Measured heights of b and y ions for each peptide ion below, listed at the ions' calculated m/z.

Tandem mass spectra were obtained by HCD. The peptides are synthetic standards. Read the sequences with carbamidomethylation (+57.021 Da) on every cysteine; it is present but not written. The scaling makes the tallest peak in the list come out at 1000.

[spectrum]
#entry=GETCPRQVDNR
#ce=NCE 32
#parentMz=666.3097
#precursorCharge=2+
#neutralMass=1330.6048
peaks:
(1157.50 33) <b10>
(1043.46 780) <b9>
(928.43 19) <b8>
(829.36 10) <b7>
(701.30 19) <b6>
(631.32 20) <y5>
(573.28 207) <y9++>
(522.75 14) <y8++>
(503.26 10) <y4>
(448.15 7) <b4>
(442.74 32) <y7++>
(404.19 16) <y3>
(289.16 1000) <y2>
(288.12 29) <b3>
(187.07 31) <b2>
(175.12 74) <y1>

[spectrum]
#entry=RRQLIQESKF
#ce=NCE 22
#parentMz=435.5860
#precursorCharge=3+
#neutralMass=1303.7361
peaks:
(638.31 19) <y5>
(570.34 1000) <b9++>
(506.29 395) <b8++>
(462.77 344) <b7++>
(398.25 21) <b6++>
(381.21 73) <y3>
(334.22 9) <b5++>
(294.18 22) <y2>
(221.14 9) <b3++>
(166.09 329) <y1>

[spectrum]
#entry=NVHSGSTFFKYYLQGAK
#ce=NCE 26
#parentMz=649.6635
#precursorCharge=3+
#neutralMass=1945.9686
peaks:
(977.45 221) <b9>
(970.54 138) <y8>
(867.44 1000) <y15++>
(842.44 489) <y7>
(830.38 145) <b8>
(798.91 536) <y14++>
(755.39 118) <y13++>
(679.38 193) <y6>
(559.31 173) <y9++>
(516.31 36) <y5>
(438.21 66) <b4>
(351.18 134) <b3>
(275.17 54) <y3>
(214.12 63) <b2>
(147.11 130) <y1>

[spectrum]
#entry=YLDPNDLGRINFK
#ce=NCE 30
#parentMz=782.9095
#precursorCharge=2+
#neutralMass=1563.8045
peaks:
(1418.71 12) <b12>
(1288.66 92) <y11>
(1271.64 45) <b11>
(1173.64 285) <y10>
(1157.59 26) <b10>
(1076.58 50) <y9>
(1044.51 14) <b9>
(962.54 52) <y8>
(847.51 120) <y7>
(734.43 79) <y6>
(718.30 14) <b6>
(709.86 10) <b12++>
(701.38 49) <y12++>
(677.41 11) <y5>
(644.84 230) <y11++>
(636.32 47) <b11++>
(603.28 3) <b5>
(587.32 1000) <y10++>
(579.30 31) <b10++>
(538.80 22) <y9++>
(521.31 19) <y4>
(481.77 3) <y8++>
(424.26 5) <y7++>
(408.22 28) <y3>
(392.18 104) <b3>
(294.18 56) <y2>
(277.15 94) <b2>
(147.11 39) <y1>

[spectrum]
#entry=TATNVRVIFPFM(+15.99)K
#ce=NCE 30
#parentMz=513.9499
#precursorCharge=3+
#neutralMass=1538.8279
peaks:
(1002.57 21) <b9>
(897.49 11) <y7>
(855.50 49) <b8>
(798.42 21) <y6>
(742.42 67) <b7>
(719.90 259) <y12++>
(684.38 1000) <y11++>
(643.35 57) <b6>
(633.85 145) <y10++>
(576.83 51) <y9++>
(538.27 321) <y4>
(527.30 24) <y8++>
(441.22 43) <y3>
(371.71 15) <b7++>
(343.17 33) <y5++>
(322.18 25) <b6++>
(294.15 143) <y2>
(274.14 22) <b3>
(269.64 70) <y4++>
(173.09 367) <b2>
(147.11 111) <y1>

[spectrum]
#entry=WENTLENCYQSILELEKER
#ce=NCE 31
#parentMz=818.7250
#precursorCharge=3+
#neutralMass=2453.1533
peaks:
(1810.86 53) <y14>
(1681.82 82) <y13>
(1407.75 214) <y11>
(1244.68 323) <y10>
(1134.54 155) <y18++>
(1116.63 736) <y9>
(1070.02 302) <y17++>
(1047.42 35) <b8>
(1029.59 285) <y8>
(1013.00 190) <y16++>
(962.48 334) <y15++>
(916.51 1000) <y7>
(905.94 417) <y14++>
(841.41 295) <y13++>
(803.43 556) <y6>
(784.39 173) <y12++>
(773.35 40) <b6>
(704.38 94) <y11++>
(674.38 471) <y5>
(644.30 47) <b5>
(622.85 33) <y10++>
(561.30 362) <y4>
(558.82 66) <y9++>
(531.22 65) <b4>
(515.30 32) <y8++>
(458.76 103) <y7++>
(432.26 362) <y3>
(430.17 118) <b3>
(402.22 51) <y6++>
(337.70 28) <y5++>
(316.13 495) <b2>
(304.16 167) <y2>
(175.12 304) <y1>